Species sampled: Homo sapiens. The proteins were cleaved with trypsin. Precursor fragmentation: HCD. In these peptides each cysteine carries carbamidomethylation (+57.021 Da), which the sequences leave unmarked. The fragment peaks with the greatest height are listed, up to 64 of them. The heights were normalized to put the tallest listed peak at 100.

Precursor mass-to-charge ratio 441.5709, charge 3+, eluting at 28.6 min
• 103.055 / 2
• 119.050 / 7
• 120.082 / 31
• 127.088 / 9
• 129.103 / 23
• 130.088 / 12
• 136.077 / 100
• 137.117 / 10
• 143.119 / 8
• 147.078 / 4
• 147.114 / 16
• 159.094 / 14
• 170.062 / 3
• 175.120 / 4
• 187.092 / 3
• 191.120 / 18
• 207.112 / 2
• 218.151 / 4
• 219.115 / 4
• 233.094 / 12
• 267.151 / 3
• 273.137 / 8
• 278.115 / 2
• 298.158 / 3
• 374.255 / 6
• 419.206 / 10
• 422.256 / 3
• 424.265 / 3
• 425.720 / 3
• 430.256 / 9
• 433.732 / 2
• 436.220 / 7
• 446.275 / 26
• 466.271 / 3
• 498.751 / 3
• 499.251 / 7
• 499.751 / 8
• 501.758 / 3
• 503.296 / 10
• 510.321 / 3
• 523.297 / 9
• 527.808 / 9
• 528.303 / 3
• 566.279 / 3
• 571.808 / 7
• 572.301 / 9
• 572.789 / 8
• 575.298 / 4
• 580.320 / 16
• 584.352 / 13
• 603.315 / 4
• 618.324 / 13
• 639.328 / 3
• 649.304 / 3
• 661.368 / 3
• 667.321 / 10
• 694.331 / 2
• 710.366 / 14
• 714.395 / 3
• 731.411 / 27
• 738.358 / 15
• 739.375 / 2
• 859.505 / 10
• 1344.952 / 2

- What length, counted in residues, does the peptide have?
  Its length is 10 residues.

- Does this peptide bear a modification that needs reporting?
  No, nothing to report.

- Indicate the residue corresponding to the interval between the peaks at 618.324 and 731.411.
  The gap is 113.087, which matches leucine or isoleucine (L/I), residue mass 113.084.

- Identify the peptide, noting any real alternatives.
  YNWKLDEARK
Probability correct: 99%

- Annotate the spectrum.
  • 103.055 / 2 none
• 119.050 / 7 none
• 120.082 / 31 none
• 127.088 / 9 none
• 129.103 / 23 y1-H2O
• 130.088 / 12 y1-NH3
• 136.077 / 100 immonium Y
• 137.117 / 10 none
• 143.119 / 8 none
• 147.078 / 4 none
• 147.114 / 16 y1
• 159.094 / 14 immonium W
• 170.062 / 3 none
• 175.120 / 4 none
• 187.092 / 3 none
• 191.120 / 18 none
• 207.112 / 2 none
• 218.151 / 4 none
• 219.115 / 4 none
• 233.094 / 12 none
• 267.151 / 3 none
• 273.137 / 8 none
• 278.115 / 2 b2
• 298.158 / 3 none
• 374.255 / 6 y3
• 419.206 / 10 none
• 422.256 / 3 none
• 424.265 / 3 none
• 425.720 / 3 none
• 430.256 / 9 y7(2+)
• 433.732 / 2 none
• 436.220 / 7 none
• 446.275 / 26 none
• 466.271 / 3 none
• 498.751 / 3 none
• 499.251 / 7 none
• 499.751 / 8 none
• 501.758 / 3 none
• 503.296 / 10 y4
• 510.321 / 3 none
• 523.297 / 9 y8(2+)
• 527.808 / 9 none
• 528.303 / 3 none
• 566.279 / 3 none
• 571.808 / 7 y9-NH3(2+)
• 572.301 / 9 none
• 572.789 / 8 none
• 575.298 / 4 none
• 580.320 / 16 y9(2+)
• 584.352 / 13 none
• 603.315 / 4 none
• 618.324 / 13 y5
• 639.328 / 3 none
• 649.304 / 3 none
• 661.368 / 3 none
• 667.321 / 10 none
• 694.331 / 2 none
• 710.366 / 14 none
• 714.395 / 3 none
• 731.411 / 27 y6
• 738.358 / 15 none
• 739.375 / 2 none
• 859.505 / 10 y7
• 1344.952 / 2 none

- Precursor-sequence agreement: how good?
  The calculated m/z is 441.5666, so the error is +9.8 ppm.

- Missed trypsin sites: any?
  It contains 2, located after K4 and R9.

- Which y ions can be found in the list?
  y1, y3, y4, y5, y6, y7, y8 and y9.

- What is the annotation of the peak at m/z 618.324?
  m/z 618.324 corresponds to y5, i.e. the last 5 residues (DEARK), charge 1+.